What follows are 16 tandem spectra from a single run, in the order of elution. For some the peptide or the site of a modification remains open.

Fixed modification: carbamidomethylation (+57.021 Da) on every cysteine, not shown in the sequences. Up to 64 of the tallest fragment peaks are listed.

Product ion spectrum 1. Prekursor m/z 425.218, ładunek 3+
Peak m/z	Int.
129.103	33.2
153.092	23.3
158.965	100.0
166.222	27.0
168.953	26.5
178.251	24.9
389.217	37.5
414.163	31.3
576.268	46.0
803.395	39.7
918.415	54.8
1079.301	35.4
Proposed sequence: INKDNINDAEK
Match confidence: highly likely
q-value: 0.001 | Protein: ABC transporter domain-containing protein (abcf-3, Q20306) | Protein's organism: Caenorhabditis elegans | Neutral mass: 1272.632 Da
Labelled peaks:
m/z 918.415: y8
m/z 576.268: y5
m/z 803.395: y7
m/z 129.103: y1-H2O

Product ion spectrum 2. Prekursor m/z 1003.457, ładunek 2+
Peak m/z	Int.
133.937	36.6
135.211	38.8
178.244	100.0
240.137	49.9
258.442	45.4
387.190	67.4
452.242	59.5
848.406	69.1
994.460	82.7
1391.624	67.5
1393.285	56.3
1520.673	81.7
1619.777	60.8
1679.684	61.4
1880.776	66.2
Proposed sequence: EKEVEDEEAVEAKDEEK
Match confidence: highly likely
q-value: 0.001 | Protein: Heat shock protein 90 (hsp-90, Q18688) | Protein's organism: Caenorhabditis elegans | Neutral mass: 2004.899 Da
Labelled peaks:
m/z 994.460: precursor-H2O++
m/z 1520.673: y13
m/z 848.406: y7
m/z 1391.624: y12
m/z 387.190: b3
m/z 240.137: b2-H2O

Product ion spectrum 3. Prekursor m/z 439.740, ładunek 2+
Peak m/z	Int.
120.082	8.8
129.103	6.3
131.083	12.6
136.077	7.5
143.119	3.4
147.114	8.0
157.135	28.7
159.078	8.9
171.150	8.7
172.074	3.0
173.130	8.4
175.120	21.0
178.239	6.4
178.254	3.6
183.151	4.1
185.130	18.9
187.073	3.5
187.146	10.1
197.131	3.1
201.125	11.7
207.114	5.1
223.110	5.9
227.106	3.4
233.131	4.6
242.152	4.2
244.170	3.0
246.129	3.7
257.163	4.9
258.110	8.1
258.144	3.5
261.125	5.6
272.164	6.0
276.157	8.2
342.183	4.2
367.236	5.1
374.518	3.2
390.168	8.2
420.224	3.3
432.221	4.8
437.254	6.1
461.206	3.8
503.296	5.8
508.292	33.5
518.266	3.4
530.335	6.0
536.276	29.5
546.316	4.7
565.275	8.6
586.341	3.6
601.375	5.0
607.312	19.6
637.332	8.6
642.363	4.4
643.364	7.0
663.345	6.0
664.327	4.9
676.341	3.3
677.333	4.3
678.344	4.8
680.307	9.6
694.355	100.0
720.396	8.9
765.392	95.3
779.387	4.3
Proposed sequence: IAGEAYVR
Match confidence: almost certain
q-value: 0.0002 | Protein: dTDP-D-glucose 4,6-dehydratase (rml-4, Q17556) | Protein's organism: Caenorhabditis elegans | Neutral mass: 877.465 Da
Labelled peaks:
m/z 694.355: y6
m/z 765.392: y7
m/z 508.292: y4
m/z 157.135: a2
m/z 175.120: y1
m/z 185.130: b2
m/z 159.078: int. GE-CO
m/z 637.332: y5
m/z 258.110: int. AGE
m/z 136.077: imm(Y)
m/z 437.254: y3
m/z 257.163: y2-NH3
m/z 677.333: y6-NH3
m/z 242.152: b3
m/z 187.073: int. GE
m/z 676.341: y6-H2O
m/z 420.224: y3-NH3

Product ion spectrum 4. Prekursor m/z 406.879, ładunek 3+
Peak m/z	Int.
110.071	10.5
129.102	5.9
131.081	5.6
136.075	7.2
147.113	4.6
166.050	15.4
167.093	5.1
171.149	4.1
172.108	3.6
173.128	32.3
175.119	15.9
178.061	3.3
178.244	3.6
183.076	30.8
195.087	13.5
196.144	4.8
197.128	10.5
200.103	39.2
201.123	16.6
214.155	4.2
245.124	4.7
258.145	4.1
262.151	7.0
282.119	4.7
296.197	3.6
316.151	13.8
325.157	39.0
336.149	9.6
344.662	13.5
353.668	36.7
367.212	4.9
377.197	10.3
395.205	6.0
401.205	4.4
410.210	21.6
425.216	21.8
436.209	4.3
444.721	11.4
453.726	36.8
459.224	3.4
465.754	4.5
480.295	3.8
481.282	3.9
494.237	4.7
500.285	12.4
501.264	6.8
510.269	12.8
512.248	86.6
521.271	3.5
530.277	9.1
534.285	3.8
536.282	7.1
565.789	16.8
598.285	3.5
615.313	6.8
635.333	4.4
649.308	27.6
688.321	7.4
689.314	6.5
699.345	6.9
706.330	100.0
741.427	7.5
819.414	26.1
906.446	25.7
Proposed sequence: AQLSLGHSYSR
Match confidence: almost certain
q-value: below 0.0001 | Protein: Nucleolar protein 56 (nol-56, Q21276) | Protein's organism: Caenorhabditis elegans | Neutral mass: 1217.615 Da
Labelled peaks:
m/z 706.330: y6
m/z 512.248: y4
m/z 200.103: b2
m/z 325.157: y5++
m/z 453.726: y8++
m/z 353.668: y6++
m/z 173.128: int. LS-CO
m/z 183.076: b2-NH3
m/z 649.308: y5
m/z 819.414: y7
m/z 906.446: y8
m/z 425.216: y3
m/z 410.210: y7++
m/z 565.789: y10-NH3++
m/z 201.123: int. LS
m/z 175.119: y1
m/z 316.151: y5-H2O++
m/z 195.087: int. GH
m/z 344.662: y6-H2O++
m/z 510.269: y9++
m/z 444.721: y8-H2O++
m/z 110.071: imm(H)
m/z 688.321: y6-H2O
m/z 136.075: imm(Y)
m/z 262.151: y2
m/z 501.264: y9-H2O++
m/z 395.205: int. SLGH
m/z 167.093: int. GH-CO
m/z 245.124: y2-NH3
m/z 494.237: y4-H2O
m/z 282.119: int. GHS
m/z 401.205: precursor-NH3+++
m/z 258.145: int. SLG
m/z 172.108: a2

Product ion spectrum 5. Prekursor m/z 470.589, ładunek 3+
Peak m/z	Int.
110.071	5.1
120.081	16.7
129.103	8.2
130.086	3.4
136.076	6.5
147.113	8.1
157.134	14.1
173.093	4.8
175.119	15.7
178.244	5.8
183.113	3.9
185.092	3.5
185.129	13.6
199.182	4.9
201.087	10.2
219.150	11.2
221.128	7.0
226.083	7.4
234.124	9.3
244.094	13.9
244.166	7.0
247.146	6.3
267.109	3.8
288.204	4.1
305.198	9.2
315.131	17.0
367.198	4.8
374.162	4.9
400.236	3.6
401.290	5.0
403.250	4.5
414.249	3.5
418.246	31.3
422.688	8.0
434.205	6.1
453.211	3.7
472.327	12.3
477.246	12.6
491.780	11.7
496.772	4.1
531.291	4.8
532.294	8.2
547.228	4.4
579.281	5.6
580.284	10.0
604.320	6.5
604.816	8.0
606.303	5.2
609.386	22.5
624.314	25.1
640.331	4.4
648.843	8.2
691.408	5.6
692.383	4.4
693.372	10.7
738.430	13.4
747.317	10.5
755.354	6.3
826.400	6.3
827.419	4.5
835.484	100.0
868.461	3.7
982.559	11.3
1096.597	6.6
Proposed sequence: IAENFPEHALLR
Match confidence: almost certain
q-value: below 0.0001 | Protein: DIS3-like exonuclease 2 (disl-2, Q09568) | Protein's organism: Caenorhabditis elegans | Neutral mass: 1408.745 Da
Labelled peaks:
m/z 835.484: y7
m/z 418.246: y7++
m/z 609.386: y5
m/z 315.131: int. AEN
m/z 120.081: imm(F)
m/z 175.119: y1
m/z 157.134: a2
m/z 244.094: int. EN
m/z 185.129: b2
m/z 738.430: y6
m/z 472.327: y4
m/z 491.780: y8++
m/z 982.559: y8
m/z 201.087: int. AE
m/z 305.198: y5++
m/z 648.843: y11++
m/z 604.816: y10-NH3++
m/z 226.083: int. EN-H2O
m/z 1096.597: y9
m/z 604.320: y10-H2O++
m/z 110.071: imm(H)
m/z 401.290: y3
m/z 173.093: int. AE-CO
m/z 640.331: y11-NH3++
m/z 288.204: y2
m/z 267.109: int. EH

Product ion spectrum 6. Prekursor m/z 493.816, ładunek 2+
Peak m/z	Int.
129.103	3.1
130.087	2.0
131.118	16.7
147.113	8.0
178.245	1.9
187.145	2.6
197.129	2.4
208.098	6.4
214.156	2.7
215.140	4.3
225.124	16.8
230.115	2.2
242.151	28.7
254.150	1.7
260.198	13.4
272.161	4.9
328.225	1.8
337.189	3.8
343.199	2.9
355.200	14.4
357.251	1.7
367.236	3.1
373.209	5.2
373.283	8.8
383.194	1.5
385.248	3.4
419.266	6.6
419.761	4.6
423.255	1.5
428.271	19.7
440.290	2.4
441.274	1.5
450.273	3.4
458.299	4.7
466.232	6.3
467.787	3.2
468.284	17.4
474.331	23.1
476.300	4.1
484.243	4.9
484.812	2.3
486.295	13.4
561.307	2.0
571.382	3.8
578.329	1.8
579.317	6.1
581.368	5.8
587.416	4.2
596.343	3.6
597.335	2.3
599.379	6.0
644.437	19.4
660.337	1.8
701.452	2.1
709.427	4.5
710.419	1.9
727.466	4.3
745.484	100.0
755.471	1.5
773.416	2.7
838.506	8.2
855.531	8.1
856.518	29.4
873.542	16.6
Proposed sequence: IQTGITLLK
Match confidence: almost certain
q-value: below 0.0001 | Protein: Vitellogenin-1 (vit-1, P55155) | Protein's organism: Caenorhabditis elegans | Neutral mass: 985.617 Da
Labelled peaks:
m/z 745.484: y7
m/z 856.518: y8-NH3
m/z 242.151: b2
m/z 474.331: y4
m/z 428.271: y8-H2O++
m/z 644.437: y6
m/z 225.124: b2-NH3
m/z 873.542: y8
m/z 260.198: y2
m/z 373.283: y3
m/z 855.531: y8-H2O
m/z 147.113: y1
m/z 373.209: int. TGIT
m/z 272.161: int. TGI
m/z 709.427: b7-H2O
m/z 215.140: int. IT
m/z 587.416: y5
m/z 596.343: b6-H2O
m/z 385.248: int. GITL
m/z 129.103: y1-H2O
m/z 343.199: b3
m/z 214.156: a2
m/z 187.145: int. IT-CO
m/z 197.129: int. IT-H2O
m/z 484.812: precursor-H2O++
m/z 230.115: int. QT
m/z 130.087: y1-NH3
m/z 328.225: int. ITL
m/z 254.150: int. TGI-H2O
m/z 383.194: b4-NH3

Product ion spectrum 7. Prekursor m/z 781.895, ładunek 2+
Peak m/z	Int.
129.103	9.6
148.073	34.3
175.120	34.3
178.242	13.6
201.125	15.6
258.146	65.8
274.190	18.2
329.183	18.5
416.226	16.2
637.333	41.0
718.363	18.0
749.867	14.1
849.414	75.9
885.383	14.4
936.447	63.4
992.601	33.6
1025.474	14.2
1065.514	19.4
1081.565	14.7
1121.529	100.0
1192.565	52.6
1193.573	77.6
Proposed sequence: SGLLAGQSPDFSEVR
Match confidence: almost certain
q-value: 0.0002 | Neutral mass: 1561.775 Da
Labelled peaks:
m/z 1121.529: y10
m/z 1193.573: y11 isotope
m/z 849.414: y7
m/z 258.146: b3
m/z 936.447: y8
m/z 1192.565: y11
m/z 637.333: y5
m/z 175.120: y1
m/z 274.190: y2

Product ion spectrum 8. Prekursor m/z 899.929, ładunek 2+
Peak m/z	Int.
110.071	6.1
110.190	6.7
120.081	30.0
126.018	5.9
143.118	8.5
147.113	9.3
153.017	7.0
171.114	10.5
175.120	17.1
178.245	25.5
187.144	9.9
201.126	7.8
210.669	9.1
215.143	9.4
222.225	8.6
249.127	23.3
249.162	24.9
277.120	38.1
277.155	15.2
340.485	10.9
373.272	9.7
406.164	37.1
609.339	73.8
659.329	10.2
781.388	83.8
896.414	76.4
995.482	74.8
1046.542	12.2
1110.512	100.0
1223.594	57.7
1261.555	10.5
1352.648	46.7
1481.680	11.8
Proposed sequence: AVFEELDVDGDGYITR
Match confidence: almost certain
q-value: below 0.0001 | Protein: EF-hand domain-containing protein (cal-5, Q18136) | Protein's organism: Caenorhabditis elegans | Neutral mass: 1797.843 Da
Labelled peaks:
m/z 1110.512: y10
m/z 781.388: y7
m/z 896.414: y8
m/z 995.482: y9
m/z 609.339: y5
m/z 1223.594: y11
m/z 1352.648: y12
m/z 277.120: int. FE
m/z 406.164: int. FEE
m/z 120.081: imm(F)
m/z 249.162: int. YI-CO
m/z 249.127: int. FE-CO
m/z 175.120: y1
m/z 277.155: int. YI
m/z 1481.680: y13
m/z 171.114: b2
m/z 143.118: a2

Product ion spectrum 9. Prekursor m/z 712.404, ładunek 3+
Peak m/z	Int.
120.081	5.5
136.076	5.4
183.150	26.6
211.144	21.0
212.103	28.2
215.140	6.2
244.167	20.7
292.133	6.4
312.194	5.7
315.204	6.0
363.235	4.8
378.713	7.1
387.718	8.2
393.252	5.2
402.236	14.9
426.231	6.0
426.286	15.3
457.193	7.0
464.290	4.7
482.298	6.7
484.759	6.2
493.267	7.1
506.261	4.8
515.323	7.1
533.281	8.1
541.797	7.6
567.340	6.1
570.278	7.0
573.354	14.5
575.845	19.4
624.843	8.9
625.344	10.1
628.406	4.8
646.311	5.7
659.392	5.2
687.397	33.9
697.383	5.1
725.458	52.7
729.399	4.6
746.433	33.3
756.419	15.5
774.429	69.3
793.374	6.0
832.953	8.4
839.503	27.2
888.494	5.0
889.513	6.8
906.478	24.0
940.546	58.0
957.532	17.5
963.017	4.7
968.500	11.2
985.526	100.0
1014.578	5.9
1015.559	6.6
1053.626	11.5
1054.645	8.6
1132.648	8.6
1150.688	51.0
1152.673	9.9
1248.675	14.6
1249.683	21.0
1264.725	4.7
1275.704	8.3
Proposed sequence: RLGVFNSPNPLTNPLLSAPK
Match confidence: almost certain
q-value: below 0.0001 | Protein: DUF1525 domain-containing protein (d1054.10, Q18943) | Protein's organism: Caenorhabditis elegans | Neutral mass: 2134.190 Da
Labelled peaks:
m/z 985.526: b9
m/z 774.429: b7
m/z 940.546: y9
m/z 725.458: y7
m/z 1150.688: y11
m/z 687.397: b6
m/z 746.433: a7
m/z 212.103: int. PN
m/z 839.503: y8
m/z 183.150: int. PL-CO
m/z 211.144: int. PL
m/z 244.167: y2
m/z 575.845: y11++
m/z 957.532: a9
m/z 756.419: b7-H2O
m/z 426.286: b4
m/z 402.236: y4
m/z 573.354: b5
m/z 1053.626: y10
m/z 968.500: b9-NH3
m/z 387.718: b7++
m/z 533.281: b10-NH3++
m/z 541.797: b10++
m/z 515.323: y5
m/z 493.267: b9++
m/z 378.713: b7-H2O++
m/z 482.298: int. PLLSA
m/z 215.140: int. LT
m/z 484.759: b9-NH3++
m/z 567.340: y11-NH3++
m/z 315.204: y3
m/z 312.194: int. PLT
m/z 120.081: imm(F)
m/z 628.406: y6
m/z 363.235: y7++
m/z 1264.725: y12

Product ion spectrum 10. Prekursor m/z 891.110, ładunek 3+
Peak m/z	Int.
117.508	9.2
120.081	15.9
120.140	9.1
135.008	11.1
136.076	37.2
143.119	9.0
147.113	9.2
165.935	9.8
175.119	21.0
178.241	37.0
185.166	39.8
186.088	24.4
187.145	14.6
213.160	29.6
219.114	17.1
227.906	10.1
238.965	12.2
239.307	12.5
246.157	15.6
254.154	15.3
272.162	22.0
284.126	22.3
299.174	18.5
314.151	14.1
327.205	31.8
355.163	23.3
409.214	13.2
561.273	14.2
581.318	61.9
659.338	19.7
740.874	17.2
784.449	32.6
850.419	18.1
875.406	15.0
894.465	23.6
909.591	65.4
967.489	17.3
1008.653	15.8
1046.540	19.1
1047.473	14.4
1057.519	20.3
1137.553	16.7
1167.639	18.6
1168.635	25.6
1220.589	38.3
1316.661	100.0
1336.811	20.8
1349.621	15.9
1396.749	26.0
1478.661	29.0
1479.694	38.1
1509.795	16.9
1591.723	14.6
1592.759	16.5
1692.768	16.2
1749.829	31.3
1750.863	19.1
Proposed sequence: IVNAGPADAIGTLEEYSQNFPTHAR
Match confidence: almost certain
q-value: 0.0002 | Protein: UDP-Glucose Glycoprotein glucosylTransferase (uggt-1, Q9GPA0) | Protein's organism: Caenorhabditis elegans | Neutral mass: 2670.308 Da
Labelled peaks:
m/z 581.318: y5
m/z 185.166: a2
m/z 1220.589: y10
m/z 136.076: imm(Y)
m/z 327.205: b3
m/z 1749.829: y15
m/z 213.160: b2
m/z 1478.661: y12
m/z 355.163: int. PADA
m/z 284.126: int. PAD
m/z 272.162: int. IGT
m/z 175.119: y1
m/z 1057.519: y9
m/z 967.489: y17++
m/z 1137.553: y21++
m/z 1692.768: y14
m/z 1349.621: y11
m/z 120.081: imm(F)
m/z 246.157: y2
m/z 875.406: y15++
m/z 1591.723: y13

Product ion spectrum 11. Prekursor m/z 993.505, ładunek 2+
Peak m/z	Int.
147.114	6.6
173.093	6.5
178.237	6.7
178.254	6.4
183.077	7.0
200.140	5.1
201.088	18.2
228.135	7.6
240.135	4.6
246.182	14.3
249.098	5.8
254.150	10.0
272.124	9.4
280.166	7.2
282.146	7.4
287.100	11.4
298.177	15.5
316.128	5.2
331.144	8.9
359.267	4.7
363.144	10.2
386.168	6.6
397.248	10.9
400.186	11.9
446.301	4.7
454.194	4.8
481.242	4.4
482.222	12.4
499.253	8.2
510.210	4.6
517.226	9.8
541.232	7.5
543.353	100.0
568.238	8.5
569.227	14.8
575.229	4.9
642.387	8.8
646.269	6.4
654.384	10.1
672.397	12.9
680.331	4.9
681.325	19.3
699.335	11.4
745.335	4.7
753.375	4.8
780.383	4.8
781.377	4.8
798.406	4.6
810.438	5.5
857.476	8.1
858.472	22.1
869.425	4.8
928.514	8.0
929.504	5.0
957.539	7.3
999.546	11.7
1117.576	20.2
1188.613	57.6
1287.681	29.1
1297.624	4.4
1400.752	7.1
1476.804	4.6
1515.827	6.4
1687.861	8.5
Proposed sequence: EAVGDNLVACVWEPSIVK
Match confidence: almost certain
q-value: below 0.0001 | Protein: T-complex protein 1 subunit eta (cct-7, Q9TZS5) | Protein's organism: Caenorhabditis elegans | Neutral mass: 1984.995 Da
Labelled peaks:
m/z 543.353: y5
m/z 1188.613: y10
m/z 1287.681: y11
m/z 858.472: y7
m/z 1117.576: y9
m/z 681.325: b7-H2O
m/z 201.088: b2
m/z 298.177: int. PSI
m/z 569.227: b6-NH3
m/z 246.182: y2
m/z 672.397: y6
m/z 400.186: int. GDNL
m/z 287.100: int. GDN
m/z 699.335: b7
m/z 397.248: int. PSIV
m/z 654.384: y6-H2O
m/z 517.226: int. ACVW
m/z 272.124: int. VGD
m/z 331.144: int. VAC
m/z 568.238: b6-H2O
m/z 228.135: int. NL
m/z 282.146: b3-H2O
m/z 957.539: y8
m/z 280.166: int. PSI-H2O
m/z 183.077: b2-H2O
m/z 147.114: y1
m/z 386.168: int. VGDN
m/z 173.093: a2
m/z 316.128: int. WE
m/z 200.140: int. NL-CO
m/z 575.229: int. CVWE
m/z 781.377: b8-NH3
m/z 454.194: b5-H2O
m/z 359.267: y3
m/z 446.301: y4
m/z 798.406: b8

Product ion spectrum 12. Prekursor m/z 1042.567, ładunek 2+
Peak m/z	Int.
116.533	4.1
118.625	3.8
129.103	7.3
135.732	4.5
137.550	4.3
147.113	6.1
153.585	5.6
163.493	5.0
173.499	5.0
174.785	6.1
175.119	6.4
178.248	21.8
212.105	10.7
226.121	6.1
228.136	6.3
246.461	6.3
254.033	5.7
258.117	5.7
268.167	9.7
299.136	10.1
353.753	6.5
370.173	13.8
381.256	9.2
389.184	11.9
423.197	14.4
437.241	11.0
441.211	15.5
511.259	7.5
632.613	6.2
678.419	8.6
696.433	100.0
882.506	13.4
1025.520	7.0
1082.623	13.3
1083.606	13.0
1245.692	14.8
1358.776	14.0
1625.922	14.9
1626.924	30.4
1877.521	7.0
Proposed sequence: ASQTAPAVLYSLGEPPLELK
Match confidence: highly likely
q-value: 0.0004 | Protein: Probable actin-related protein 2/3 complex subunit 2 (arx-4, Q8WTM6) | Protein's organism: Caenorhabditis elegans | Neutral mass: 2083.119 Da
Labelled peaks:
m/z 696.433: y6
m/z 441.211: b5-H2O
m/z 1625.922: y15
m/z 1245.692: y11
m/z 1358.776: y12
m/z 370.173: b4-H2O
m/z 882.506: y8
m/z 1082.623: y10
m/z 268.167: int. PAV
m/z 381.256: int. PAVL
m/z 678.419: y6-H2O
m/z 129.103: y1-H2O
m/z 147.113: y1

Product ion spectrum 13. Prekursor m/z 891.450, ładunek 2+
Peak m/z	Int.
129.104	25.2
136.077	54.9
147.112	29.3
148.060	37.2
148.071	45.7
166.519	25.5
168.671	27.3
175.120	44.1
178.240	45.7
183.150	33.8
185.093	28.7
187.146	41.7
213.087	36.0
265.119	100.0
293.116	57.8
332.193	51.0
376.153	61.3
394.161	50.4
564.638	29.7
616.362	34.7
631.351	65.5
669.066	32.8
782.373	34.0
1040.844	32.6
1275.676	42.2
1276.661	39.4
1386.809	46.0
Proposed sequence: YETLSSDLLEWINAK
Match confidence: highly likely
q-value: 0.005 | Protein: Spectrin beta chain (unc-70, E0AHA7) | Protein's organism: Caenorhabditis elegans | Neutral mass: 1780.885 Da
Labelled peaks:
m/z 265.119: a2
m/z 631.351: y5
m/z 376.153: b3-H2O
m/z 293.116: b2
m/z 136.077: imm(Y)
m/z 332.193: y3
m/z 394.161: b3
m/z 1275.676: y11
m/z 147.112: y1
m/z 129.104: y1-H2O

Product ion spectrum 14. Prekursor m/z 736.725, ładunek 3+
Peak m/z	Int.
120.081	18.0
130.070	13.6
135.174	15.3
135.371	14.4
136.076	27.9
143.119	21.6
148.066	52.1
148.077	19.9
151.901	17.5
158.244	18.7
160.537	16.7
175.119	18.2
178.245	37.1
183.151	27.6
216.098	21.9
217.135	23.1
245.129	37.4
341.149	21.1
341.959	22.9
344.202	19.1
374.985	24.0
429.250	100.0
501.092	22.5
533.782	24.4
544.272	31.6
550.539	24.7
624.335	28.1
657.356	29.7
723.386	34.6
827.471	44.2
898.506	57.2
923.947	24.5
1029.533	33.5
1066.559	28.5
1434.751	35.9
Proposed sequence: NPEILGVTNQLMAGLLDPANK
Match confidence: highly likely
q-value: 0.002 | Protein: TOG domain-containing protein (gcn-1, B3CJ34) | Protein's organism: Caenorhabditis elegans | Neutral mass: 2207.153 Da
Labelled peaks:
m/z 429.250: y4
m/z 898.506: y9
m/z 827.471: y8
m/z 1029.533: y10
m/z 544.272: y5
m/z 657.356: y6
m/z 1066.559: b10
m/z 624.335: b6
m/z 341.149: b3

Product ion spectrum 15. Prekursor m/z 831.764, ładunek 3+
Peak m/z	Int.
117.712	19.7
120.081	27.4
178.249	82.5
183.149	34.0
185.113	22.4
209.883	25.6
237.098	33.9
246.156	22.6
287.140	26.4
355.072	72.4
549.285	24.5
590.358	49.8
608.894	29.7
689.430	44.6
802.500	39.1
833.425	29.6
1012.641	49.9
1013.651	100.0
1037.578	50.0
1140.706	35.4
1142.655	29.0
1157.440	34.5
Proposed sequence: GYVTDM(+15.99)VEEDVVQPLLVTASAIK
Match confidence: about even
Neutral mass: 2492.270 Da
Labelled peaks:
m/z 1012.641: y10
m/z 590.358: y6
m/z 689.430: y7
m/z 802.500: y8
m/z 1140.706: y11

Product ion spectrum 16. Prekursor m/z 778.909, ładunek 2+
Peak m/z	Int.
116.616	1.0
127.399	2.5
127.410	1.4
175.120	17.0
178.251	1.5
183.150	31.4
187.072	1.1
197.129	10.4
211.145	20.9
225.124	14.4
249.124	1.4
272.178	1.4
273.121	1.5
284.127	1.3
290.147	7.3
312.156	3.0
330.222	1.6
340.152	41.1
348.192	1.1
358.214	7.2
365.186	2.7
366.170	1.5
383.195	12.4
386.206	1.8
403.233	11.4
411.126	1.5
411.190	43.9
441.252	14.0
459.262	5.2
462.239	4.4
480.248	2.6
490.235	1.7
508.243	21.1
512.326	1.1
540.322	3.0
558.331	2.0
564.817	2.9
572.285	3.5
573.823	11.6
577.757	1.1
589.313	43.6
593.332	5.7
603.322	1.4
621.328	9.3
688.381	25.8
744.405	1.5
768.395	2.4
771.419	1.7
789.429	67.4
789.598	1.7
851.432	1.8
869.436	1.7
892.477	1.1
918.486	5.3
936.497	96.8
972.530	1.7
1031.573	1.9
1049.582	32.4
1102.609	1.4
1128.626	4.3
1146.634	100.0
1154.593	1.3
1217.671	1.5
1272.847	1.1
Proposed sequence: (-17.03)-QLDAPLFTVWLDR
Match confidence: almost certain
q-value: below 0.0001 | Protein: Aspartic protease 1 (asp-1, G5EEI4) | Protein's organism: Caenorhabditis elegans | Neutral mass: 1555.803 Da
Labelled peaks:
m/z 1146.634: y9
m/z 936.497: y7
m/z 789.429: y6
m/z 411.190: b4
m/z 589.313: y4
m/z 340.152: b3
m/z 1049.582: y8
m/z 183.150: int. PL-CO
m/z 688.381: y5
m/z 508.243: b5
m/z 211.145: int. PL
m/z 175.120: y1
m/z 225.124: b2
m/z 383.195: a4
m/z 573.823: y9++
m/z 403.233: y3
m/z 197.129: a2
m/z 621.328: b6
m/z 290.147: y2
m/z 358.214: int. PLF
m/z 593.332: a6
m/z 918.486: y7-H2O
m/z 459.262: int. PLFT
m/z 1128.626: y9-H2O
m/z 572.285: y4-NH3
m/z 312.156: a3
m/z 564.817: y9-H2O++
m/z 480.248: a5
m/z 768.395: b7
m/z 558.331: int. PLFTV
m/z 1031.573: y8-H2O
m/z 386.206: y3-NH3
m/z 851.432: b8-H2O
m/z 771.419: y6-H2O
m/z 490.235: b5-H2O
m/z 869.436: b8
m/z 273.121: y2-NH3
m/z 1217.671: y10
m/z 603.322: b6-H2O
m/z 249.124: int. FT
m/z 1154.593: b10
m/z 284.127: int. DAP
m/z 187.072: int. DA
m/z 348.192: int. FTV

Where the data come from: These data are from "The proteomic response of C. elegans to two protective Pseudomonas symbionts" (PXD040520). The biological material was derived from Caenorhabditis elegans. Sample conditions: material: whole body; genotype: wild type; treatment: Pseudomonas lurida MYb11; time: 12 h post L4 (young adult); medium: peptone-free medium plates. The peptides come from proteins digested with trypsin. Instrument used: Orbitrap Fusion Lumos. Fragmentation used: HCD.